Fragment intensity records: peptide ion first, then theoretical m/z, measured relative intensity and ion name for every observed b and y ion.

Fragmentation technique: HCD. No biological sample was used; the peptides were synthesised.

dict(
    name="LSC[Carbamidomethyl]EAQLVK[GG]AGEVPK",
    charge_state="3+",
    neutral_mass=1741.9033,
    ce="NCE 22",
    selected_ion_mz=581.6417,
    Mz=[147.113,201.123,244.166,343.234,361.154,421.740,471.274,472.277,490.197,527.816,529.298,561.234,572.295,591.846,600.335,607.814,627.364,689.292,691.886,700.846,750.380,771.901,798.906,802.376,815.417,842.473,901.445,941.541,1054.625],
    RelativeIntensity=[200,3201,3501,700,300,3301,2400,300,600,1600,2700,500,900,500,4399,300,1600,2200,1899,500,500,10000,100,2400,7900,3601,1400,1000,500],
    assignment=["y1","b2","y2","y3","b3","y7++","y8++","y4","b4","y9++","y5","b5","b9++","y10++","y6","b10++","y11++","b6","y12++","b12++","b13++","y13++","b14++","b7","y14++","y7","b8","y8","y9"]
)

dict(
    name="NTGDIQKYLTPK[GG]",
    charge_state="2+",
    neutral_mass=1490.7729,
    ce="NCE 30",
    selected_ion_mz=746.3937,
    Mz=[216.098,261.156,358.208,388.146,459.256,501.230,629.289,689.372,757.384,863.499,920.447,991.557,1033.531,1104.641,1134.579,1219.668,1276.690],
    RelativeIntensity=[500,900,10000,600,1200,400,300,400,300,300,600,300,700,100,1300,100,200],
    assignment=["b2","y1","y2","b4","y3","b5","b6","y11++","b7","y6","b8","y7","b9","y8","b10","y9","y10"]
)

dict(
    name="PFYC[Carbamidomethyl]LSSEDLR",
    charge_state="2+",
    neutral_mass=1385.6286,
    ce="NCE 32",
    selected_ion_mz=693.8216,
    Mz=[175.119,245.128,288.203,403.230,408.192,568.222,619.305,706.337,819.421,979.451,1142.515,1289.583],
    RelativeIntensity=[2000,8901,10000,500,1899,1600,1700,6299,4900,6699,9600,3000],
    assignment=["y1","b2","y2","y3","b3","b4","y5","y6","y7","y8","y9","y10"]
)

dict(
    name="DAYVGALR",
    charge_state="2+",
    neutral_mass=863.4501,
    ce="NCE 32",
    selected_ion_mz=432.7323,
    Mz=[175.119,187.071,288.203,350.135,359.240,416.262,515.330,678.393],
    RelativeIntensity=[1600,1500,800,1200,400,10000,7300,3301],
    assignment=["y1","b2","y2","b3","y3","y4","y5","y6"]
)

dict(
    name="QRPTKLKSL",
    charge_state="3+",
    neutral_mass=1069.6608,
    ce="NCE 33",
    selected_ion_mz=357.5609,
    Mz=[132.102,143.087,219.134,285.167,347.229,362.727,382.220,393.758,426.774,460.313,470.290,483.267,588.408,611.362,724.446],
    RelativeIntensity=[9653,690,6895,10000,8276,1724,1035,1379,3447,3447,2413,7241,2069,8276,7588],
    assignment=["y1","b2++","y2","b2","y3","b6++","b3","y7++","b7++","y4","b8++","b4","y5","b5","b6"]
)

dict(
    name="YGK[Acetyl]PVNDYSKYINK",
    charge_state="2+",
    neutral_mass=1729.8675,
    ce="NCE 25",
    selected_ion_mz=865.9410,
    Mz=[147.113,261.156,374.240,391.198,488.250,537.303,572.785,587.319,665.398,670.846,701.362,752.430,755.899,784.409,792.888,816.389,915.493,1030.520,1144.563,1194.579,1243.632,1340.684,1357.642,1470.726],
    RelativeIntensity=[200,1801,600,10000,100,600,100,700,100,3401,200,400,2000,700,200,300,800,600,900,500,100,7300,400,800],
    assignment=["y1","y2","y3","b3","b4","y4","y9++","b5","y5","y11++","b6","y6","y12++","y13++","b13++","b7","y7","y8","y9","b10","y10","y11","b11","b12"]
)

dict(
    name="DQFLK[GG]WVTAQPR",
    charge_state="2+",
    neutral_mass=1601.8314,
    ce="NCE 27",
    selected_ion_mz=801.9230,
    Mz=[175.119,244.093,272.172,391.161,400.230,471.267,504.245,550.304,572.315,606.846,671.383,680.380,746.383,857.463,932.462,1031.531,1099.601,1132.579,1203.616,1212.685,1331.674,1359.753],
    RelativeIntensity=[600,3401,3601,4700,1700,1801,1400,1300,5698,1100,3999,2300,1899,10000,900,1000,5200,400,500,2400,600,1100],
    assignment=["y1","b2","y2","b3","y3","y4","b4","y8++","y5","y9++","y6","y10++","b5","y7","b6","b7","y8","b8","b9","y9","b10","y10"]
)